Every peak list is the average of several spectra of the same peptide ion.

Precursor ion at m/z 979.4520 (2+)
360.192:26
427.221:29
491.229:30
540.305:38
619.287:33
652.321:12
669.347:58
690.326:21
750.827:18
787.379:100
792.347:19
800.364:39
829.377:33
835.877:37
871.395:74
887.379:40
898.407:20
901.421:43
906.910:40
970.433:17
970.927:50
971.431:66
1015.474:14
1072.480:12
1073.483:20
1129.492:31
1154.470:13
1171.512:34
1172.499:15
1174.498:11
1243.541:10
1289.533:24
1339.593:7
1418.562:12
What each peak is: 360.192 -> y3 +NAR, 491.229 -> y4 +M, 619.287 -> y5 +Q, 690.326 -> y6 +A, 787.379 -> y7 +P, 901.421 -> y8 +N, 1015.474 -> y9 +N, 1072.480 -> y10 +G, 1129.492 -> y11 +G, 1289.533 -> y12 +C[Carbamidomethyl], 1418.562 -> y13 +E, 887.379 -> y17++, 427.221 -> b5, 540.305 -> b6 +L, 669.347 -> b7 +E, 829.377 -> b8 +C[Carbamidomethyl], 1171.512 -> b12, 1339.593 -> b14 +PA, 652.321 -> b7-NH3, 1154.470 -> b12-NH3, 970.433 -> parent-H2O++, 970.927 -> parent-NH3++, 971.431 -> parent-NH3++ isotope, 1172.499 -> b12 isotope
Sequences that fit:
* AINGALEC[Carbamidomethyl]GGNNPAQMNAR: near certain
Mods: carbamidomethylation on C8
Molecular formula: C77H128N28O28S2
Backbone bonds with an ion: 13 of 18
Protein: Endochitinase B (CHIB, P29023)
Protein positions: 242-260
Residues whose order the peaks leave open: A1-I2, N3-A5, N17-R19

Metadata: Organism(s): Zea mays. Note that fragmentation was by CID.